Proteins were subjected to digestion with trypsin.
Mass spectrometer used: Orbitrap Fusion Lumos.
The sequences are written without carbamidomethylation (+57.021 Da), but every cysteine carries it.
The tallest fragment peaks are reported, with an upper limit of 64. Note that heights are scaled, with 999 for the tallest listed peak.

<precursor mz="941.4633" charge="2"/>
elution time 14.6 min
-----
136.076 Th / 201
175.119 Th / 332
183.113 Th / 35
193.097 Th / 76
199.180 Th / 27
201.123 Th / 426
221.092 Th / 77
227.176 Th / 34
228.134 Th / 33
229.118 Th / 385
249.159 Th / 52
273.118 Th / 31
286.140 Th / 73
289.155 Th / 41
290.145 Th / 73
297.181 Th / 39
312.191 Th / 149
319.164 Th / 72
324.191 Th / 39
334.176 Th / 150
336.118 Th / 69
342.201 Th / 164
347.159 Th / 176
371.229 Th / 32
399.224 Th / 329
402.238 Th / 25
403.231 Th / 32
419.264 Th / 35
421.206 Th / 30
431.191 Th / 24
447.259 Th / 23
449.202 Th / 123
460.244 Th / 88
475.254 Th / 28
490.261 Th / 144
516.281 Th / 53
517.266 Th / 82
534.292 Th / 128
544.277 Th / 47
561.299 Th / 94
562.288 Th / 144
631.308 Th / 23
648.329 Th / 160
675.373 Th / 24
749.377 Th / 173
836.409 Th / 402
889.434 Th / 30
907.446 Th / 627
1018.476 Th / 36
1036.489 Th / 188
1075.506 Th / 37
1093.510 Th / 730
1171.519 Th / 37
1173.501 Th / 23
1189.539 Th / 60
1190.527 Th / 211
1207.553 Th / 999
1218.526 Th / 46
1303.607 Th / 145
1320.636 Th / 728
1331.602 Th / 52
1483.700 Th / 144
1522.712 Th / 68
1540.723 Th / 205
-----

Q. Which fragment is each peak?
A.
mz,ion
175.119,y1 +R
290.145,y2 +D
403.231,y3 +I
490.261,y4 +S
561.299,y5 +A
648.329,y6 +S
749.377,y7 +T
836.409,y8 +S
907.446,y9 +A
1036.489,y10 +E
1093.510,y11 +G
1207.553,y12 +N
1320.636,y13 +L
1483.700,y14 +Y
1540.723,y15 +G
229.118,b2 +DL
342.201,b3 +L
399.224,b4 +G
562.288,b5 +Y
675.373,b6 +L
273.118,y2-17
631.308,y6-17
889.434,y9-18
1018.476,y10-18
1075.506,y11-18
1189.539,y12-18
1190.527,y12-17
1522.712,y15-18
324.191,b3-18
544.277,b5-18
1303.607,b13-18
201.123,a2
371.229,a4
534.292,a5
193.097,int(GY-28)
199.180,int(LL-28)
221.092,int(GY)
227.176,int(LL)
228.134,int(LN)
334.176,int(LGY)
447.259,int(LLGY)
136.076,immonium Y

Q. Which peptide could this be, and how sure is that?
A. DLLGYLNGEASTSASIDR, 0.99

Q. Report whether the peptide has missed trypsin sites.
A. Missed sites: 0.

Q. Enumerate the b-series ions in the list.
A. b2, b3, b4, b5 and b6.

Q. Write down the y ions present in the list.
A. y1, y2, y3, y4, y5, y6, y7, y8, y9, y10, y11, y12, y13, y14 and y15.

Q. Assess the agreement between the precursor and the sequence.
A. Calculated m/z 941.4631 implies an error of +0.2 ppm.